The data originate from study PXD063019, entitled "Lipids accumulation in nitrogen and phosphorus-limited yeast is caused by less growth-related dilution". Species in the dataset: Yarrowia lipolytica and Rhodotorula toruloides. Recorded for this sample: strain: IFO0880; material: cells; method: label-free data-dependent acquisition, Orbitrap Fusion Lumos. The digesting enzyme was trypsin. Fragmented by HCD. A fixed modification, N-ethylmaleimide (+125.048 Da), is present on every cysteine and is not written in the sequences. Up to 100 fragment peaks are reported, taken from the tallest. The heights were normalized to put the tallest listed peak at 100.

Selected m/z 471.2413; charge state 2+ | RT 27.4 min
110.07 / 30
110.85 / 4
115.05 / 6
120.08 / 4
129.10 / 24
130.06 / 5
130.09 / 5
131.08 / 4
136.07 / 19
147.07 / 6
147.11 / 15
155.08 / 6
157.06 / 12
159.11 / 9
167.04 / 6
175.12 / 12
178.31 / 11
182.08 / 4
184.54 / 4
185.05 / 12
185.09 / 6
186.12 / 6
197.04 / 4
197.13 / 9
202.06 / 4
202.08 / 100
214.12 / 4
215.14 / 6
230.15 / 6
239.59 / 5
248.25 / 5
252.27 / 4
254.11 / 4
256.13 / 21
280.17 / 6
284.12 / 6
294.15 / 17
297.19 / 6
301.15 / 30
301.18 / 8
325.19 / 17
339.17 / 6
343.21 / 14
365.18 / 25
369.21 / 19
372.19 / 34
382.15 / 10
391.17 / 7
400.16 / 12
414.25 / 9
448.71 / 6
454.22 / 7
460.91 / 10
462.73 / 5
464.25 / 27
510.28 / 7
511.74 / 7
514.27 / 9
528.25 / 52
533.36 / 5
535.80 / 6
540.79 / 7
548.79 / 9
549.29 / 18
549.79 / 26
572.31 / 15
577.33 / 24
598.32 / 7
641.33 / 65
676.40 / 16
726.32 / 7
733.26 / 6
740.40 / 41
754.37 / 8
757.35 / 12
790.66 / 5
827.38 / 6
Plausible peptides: {"SNVLYAM[Oxidation]K": "high"}
Monoisotopic mass: 940.4688 Da; Precursor error: -0.8 ppm; Explained intensity: 49%; Bonds covered: 6 of 7; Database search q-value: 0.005; Precursor neutral mass: 940.468 Da; Stretches of unproven order: S1-N2
What each peak is:
* 129.10 = y(1)-H2O
* 130.09 = y(1)-NH3
* 136.07 = imm(Y)
* 147.11 = y(1)
* 185.05 = b(2)-NH3
* 202.08 = b(2)
* 230.15 = y(2)-CH4SO
* 284.12 = b(3)-NH3
* 294.15 = y(2)
* 301.15 = b(3)
* 301.18 = y(3)-CH4SO
* 365.18 = y(3)
* 462.73 = p-NH3++
* 464.25 = y(4)-CH4SO
* 528.25 = y(4)
* 577.33 = y(5)-CH4SO
* 641.33 = y(5)
* 676.40 = y(6)-CH4SO
* 740.40 = y(6)